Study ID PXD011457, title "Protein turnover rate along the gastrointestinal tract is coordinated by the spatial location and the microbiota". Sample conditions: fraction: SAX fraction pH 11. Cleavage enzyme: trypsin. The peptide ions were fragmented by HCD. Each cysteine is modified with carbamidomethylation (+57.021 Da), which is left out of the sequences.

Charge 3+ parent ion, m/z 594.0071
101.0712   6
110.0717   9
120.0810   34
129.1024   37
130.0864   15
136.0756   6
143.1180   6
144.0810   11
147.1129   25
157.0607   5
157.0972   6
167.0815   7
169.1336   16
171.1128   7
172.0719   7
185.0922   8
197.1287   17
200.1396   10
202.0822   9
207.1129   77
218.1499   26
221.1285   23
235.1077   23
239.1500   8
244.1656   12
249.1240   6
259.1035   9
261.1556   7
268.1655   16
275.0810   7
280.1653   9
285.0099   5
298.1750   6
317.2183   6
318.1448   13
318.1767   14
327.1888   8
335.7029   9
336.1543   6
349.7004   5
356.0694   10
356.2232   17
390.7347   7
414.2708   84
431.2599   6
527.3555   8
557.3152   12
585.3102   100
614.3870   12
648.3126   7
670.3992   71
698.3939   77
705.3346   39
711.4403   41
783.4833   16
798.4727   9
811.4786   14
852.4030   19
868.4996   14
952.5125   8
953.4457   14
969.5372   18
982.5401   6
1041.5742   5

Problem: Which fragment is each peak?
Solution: 147.1129 [y1 +K]; 218.1499 [y2 +A]; 317.2183 [y3 +V]; 414.2708 [y4 +P]; 527.3555 [y5 +L]; 614.3870 [y6 +S]; 711.4403 [y7 +P]; 356.2232 [y7²⁺]; 798.4727 [y8 +S]; 969.5372 [y10 +GN]; 585.3102 [b6]; 698.3939 [b7 +I]; 349.7004 [b7²⁺]; 811.4786 [b8 +L]; 868.4996 [b9 +G]; 982.5401 [b10 +N]; 129.1024 [y1-H2O]; 130.0864 [y1-NH3]; 200.1396 [y2-H2O]; 390.7347 [y8-H2O²⁺]; 952.5125 [y10-NH3]; 239.1500 [b2-NH3]; 120.0810 [b2-NH3²⁺]; 557.3152 [a6]; 670.3992 [a7]; 783.4833 [a8]; 143.1180 [LG-CO internal]; 157.0972 [SP-CO internal]; 167.0815 [SP-H2O internal]; 169.1336 [PV-CO internal]; 171.1128 [LG internal]; 172.0719 [GN internal]; 185.0922 [SP internal]; 197.1287 [PV internal]; 202.0822 [SN internal]; 259.1035 [GSN internal]; 268.1655 [PVA internal]; 280.1653 [PSL-H2O internal]; 298.1750 [PSL internal]

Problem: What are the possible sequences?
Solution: {"VRAGSNILGNSPSLPVAK": "99%"}
Likely also present: SFTFGGCLGNK [z=2] - 235.1077 [b2]; 261.1556 [y2]; 318.1767 [y3]; 336.1543 [b3]; 431.2599 [y4]; 648.3126 [y6]; 705.3346 [y7]; 852.4030 [y8]; 953.4457 [y9]